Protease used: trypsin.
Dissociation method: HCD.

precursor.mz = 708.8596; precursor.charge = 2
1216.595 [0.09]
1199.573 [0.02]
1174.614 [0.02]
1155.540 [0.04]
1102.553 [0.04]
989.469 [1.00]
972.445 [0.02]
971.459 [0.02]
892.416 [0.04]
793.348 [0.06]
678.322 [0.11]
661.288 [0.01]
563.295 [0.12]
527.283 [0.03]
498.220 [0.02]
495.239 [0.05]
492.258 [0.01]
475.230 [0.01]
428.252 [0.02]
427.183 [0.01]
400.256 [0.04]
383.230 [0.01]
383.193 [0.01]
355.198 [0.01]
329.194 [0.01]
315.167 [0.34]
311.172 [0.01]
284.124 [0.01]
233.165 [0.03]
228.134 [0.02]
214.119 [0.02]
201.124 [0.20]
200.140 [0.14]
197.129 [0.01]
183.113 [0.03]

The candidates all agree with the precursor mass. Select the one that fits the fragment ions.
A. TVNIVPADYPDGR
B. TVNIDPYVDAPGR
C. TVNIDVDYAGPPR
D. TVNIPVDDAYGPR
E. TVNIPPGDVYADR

D = TVNIPVDDAYGPR.

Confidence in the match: 0.99
Explained peaks: b2-H2O at 183.113, internal-PV at 197.129, internal-NI-CO at 200.140, b2 at 201.124, internal-VN at 214.119, internal-NI at 228.134, b3 at 315.167, y3 at 329.194, a4 at 400.256, internal-PVDD at 427.183, b4 at 428.252, y4-NH3 at 475.230, y4 at 492.258, y9 2+ at 495.239, internal-PVDDA at 498.220, y5 at 563.295, internal-PVDDAY at 661.288, y6 at 678.322, y7 at 793.348, y8 at 892.416, y9-H2O at 971.459, y9-NH3 at 972.445, y9 at 989.469, y10 at 1102.553, y11-NH3 at 1199.573, y11 at 1216.595